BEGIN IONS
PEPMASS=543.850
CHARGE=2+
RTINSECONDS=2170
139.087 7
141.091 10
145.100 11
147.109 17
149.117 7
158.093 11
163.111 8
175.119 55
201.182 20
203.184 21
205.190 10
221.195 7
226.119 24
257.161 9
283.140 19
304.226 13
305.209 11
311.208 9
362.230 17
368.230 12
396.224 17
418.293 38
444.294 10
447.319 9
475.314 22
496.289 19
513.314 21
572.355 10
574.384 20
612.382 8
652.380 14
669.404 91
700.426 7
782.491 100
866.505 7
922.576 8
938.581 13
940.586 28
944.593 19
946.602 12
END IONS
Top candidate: [+304.2054]-GLVPAGIR
Reliability: 75%
Next best: [+304.2054]-LPQGIVR (prob. 5%)
More than one sequence is compatible with the scan.
Fragment assignments under the best match: y1-NH3 (158.09); y1 (175.12); PAG internal (226.12); y5²⁺ (257.16); b1 (362.23); a2 (447.32); b2 (475.31); y5-NH3 (496.29); y5 (513.31); b3 (574.38); y6 (612.38)

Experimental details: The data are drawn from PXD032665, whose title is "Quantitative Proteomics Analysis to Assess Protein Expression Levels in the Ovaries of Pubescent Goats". The biological source of the sample is Capra hircus. Sample conditions: strain: Anhui white goat; material: ovary; itraq mix: prepubertal and pubertal ovaries. Enzymatic digestion was performed using trypsin. Source instrument: Q Exactive HF.